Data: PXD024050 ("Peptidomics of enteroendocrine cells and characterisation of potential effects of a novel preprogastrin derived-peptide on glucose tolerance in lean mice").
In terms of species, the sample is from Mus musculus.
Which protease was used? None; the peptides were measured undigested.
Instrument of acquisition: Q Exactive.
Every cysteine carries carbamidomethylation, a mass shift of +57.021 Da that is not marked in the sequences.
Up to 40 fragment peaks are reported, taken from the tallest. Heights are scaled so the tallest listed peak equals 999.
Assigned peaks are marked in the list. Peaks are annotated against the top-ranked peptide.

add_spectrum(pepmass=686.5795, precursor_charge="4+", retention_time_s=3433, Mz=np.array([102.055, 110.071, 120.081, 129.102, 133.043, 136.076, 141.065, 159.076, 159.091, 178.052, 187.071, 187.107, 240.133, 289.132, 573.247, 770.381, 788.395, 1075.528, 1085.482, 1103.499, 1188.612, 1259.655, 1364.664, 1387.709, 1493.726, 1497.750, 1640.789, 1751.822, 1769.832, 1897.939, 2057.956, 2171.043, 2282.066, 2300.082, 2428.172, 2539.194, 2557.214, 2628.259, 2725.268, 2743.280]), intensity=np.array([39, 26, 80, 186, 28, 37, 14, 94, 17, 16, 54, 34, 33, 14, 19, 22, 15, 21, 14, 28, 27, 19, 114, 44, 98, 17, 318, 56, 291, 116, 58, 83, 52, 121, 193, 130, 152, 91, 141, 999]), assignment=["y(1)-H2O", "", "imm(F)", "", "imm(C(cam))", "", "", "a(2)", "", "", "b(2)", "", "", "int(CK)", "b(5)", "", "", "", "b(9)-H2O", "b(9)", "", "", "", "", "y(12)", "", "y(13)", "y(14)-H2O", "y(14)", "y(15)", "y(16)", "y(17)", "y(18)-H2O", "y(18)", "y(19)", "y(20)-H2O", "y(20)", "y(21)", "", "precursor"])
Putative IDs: {"DAEKELCKEFENQVRNGRLFCT": "very high"}
Mods: only the fixed ones; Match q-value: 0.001; Source protein: Serine peptidase inhibitor, Kazal type 5 (Spink5, Q148R4); Position in protein: 221-242; Organism: Mus musculus; Order not fixed by the main ion series: E11-T22